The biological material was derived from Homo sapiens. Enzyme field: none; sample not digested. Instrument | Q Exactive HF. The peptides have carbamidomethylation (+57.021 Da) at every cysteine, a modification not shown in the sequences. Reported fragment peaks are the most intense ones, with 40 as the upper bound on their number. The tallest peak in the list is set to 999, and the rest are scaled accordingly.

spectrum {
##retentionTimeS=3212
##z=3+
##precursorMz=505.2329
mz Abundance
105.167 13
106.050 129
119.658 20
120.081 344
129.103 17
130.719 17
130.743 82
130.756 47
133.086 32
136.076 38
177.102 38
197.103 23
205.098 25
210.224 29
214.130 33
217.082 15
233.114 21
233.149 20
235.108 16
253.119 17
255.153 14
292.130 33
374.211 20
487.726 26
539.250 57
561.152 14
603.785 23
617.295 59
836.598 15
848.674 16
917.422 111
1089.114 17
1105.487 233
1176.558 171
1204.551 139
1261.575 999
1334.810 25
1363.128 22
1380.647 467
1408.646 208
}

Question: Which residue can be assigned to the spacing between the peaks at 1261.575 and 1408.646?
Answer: That is a gap of 147.071, so it matches phenylalanine (F) (residue mass 147.068).

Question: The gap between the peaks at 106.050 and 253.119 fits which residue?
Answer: The difference is 147.069, which corresponds to phenylalanine (F), residue mass 147.068.

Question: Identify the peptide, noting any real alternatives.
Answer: GRPGDRYDGMVGFS [confident, 99%]

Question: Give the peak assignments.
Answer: 1261.575 (b12), 1380.647 (a13), 120.081 (imm(F)), 1105.487 (b10), 1408.646 (b13), 1176.558 (a11), 1204.551 (b11), 106.050 (y1), 917.422 (b8), 177.102 (GF-CO internal), 136.076 (imm(Y)), 214.130 (b2), 292.130 (y3-H2O), 487.726 (b9++), 205.098 (GF internal), 197.103 (b2-NH3), 233.114 (b5-H2O++), 253.119 (y2), 235.108 (y2-H2O)

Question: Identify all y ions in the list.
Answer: y1 and y2.